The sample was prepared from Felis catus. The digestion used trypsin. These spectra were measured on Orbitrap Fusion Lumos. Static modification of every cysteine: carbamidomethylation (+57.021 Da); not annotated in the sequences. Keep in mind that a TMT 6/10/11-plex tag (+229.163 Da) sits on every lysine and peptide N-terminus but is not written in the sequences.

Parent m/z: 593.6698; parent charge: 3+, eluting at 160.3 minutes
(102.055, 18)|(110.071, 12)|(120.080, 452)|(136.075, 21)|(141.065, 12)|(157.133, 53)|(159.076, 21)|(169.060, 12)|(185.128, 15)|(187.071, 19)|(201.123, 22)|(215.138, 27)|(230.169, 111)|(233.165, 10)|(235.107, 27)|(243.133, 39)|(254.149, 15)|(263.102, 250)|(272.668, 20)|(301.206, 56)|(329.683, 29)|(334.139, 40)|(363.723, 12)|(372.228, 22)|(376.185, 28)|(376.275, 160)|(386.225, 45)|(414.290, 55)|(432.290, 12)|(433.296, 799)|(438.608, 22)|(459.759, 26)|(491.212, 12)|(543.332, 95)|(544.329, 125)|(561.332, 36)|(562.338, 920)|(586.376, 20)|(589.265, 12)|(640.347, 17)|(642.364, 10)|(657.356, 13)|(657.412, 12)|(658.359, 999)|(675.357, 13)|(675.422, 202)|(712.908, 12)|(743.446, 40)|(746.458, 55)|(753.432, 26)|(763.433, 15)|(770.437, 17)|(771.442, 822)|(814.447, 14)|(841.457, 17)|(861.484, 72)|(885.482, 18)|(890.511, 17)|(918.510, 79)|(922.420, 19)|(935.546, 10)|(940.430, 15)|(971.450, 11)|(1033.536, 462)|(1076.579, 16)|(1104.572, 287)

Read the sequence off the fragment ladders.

The precursor at m/z 593.6698 with charge 3+ has a neutral mass of 1777.988 Da.

From the C-terminus, the y series, with water plus one proton (19.018) as its origin:
y1 376.275: +357.257 = K(+229.16)
y2 433.296: +57.021 = G
y3 562.338: +129.042 = E
y4 675.422: +113.084 = L/I
y5 746.458: +71.036 = A
y6 861.484: +115.026 = D
Intact peptide (MH+) less the final y ion: 917.51 = a gap, left open

Starting from a proton (1.007), the b series reads from the N-terminus:
b1 301.206: +300.199 = A with the terminal +229.16
b2 414.290: +113.084 = L/I
b3 543.332: +129.042 = E
b4 658.359: +115.027 = D
b5 771.442: +113.083 = L/I
b6 918.510: +147.068 = F
b7 1033.536: +115.026 = D
b8 1104.572: +71.036 = A

Peptide: ALEDIFDAIEGK | calculated mass: 1777.987 Da. The steps do not tell L from I, so the letters chosen there are not shown by the ladders.

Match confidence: 99%
Fragment ions: imm(E) = 102.055, imm(F) = 120.080, int(AI-CO) = 157.133, int(DA-CO) = 159.076, int(AI) = 185.128, int(DA) = 187.071, int(LE-CO) = 215.138, tag ion = 230.169, int(FD-CO) = 235.107, int(LE) = 243.133, int(FD) = 263.102, y3-H2O^2 = 272.668, b1 = 301.206, int(FDA) = 334.139, int(DIF) = 376.185, y1 = 376.275, b2 = 414.290, y2 = 433.296, int(DIFD) = 491.212, b3 = 543.332, y3-H2O = 544.329, y3 = 562.338, b4-H2O = 640.347, y4-H2O = 657.412, b4 = 658.359, y4 = 675.422, a5 = 743.446, y5 = 746.458, b5-H2O = 753.432, b5 = 771.442, y6 = 861.484, a6 = 890.511, b6 = 918.510, b7 = 1033.536, a8 = 1076.579, b8 = 1104.572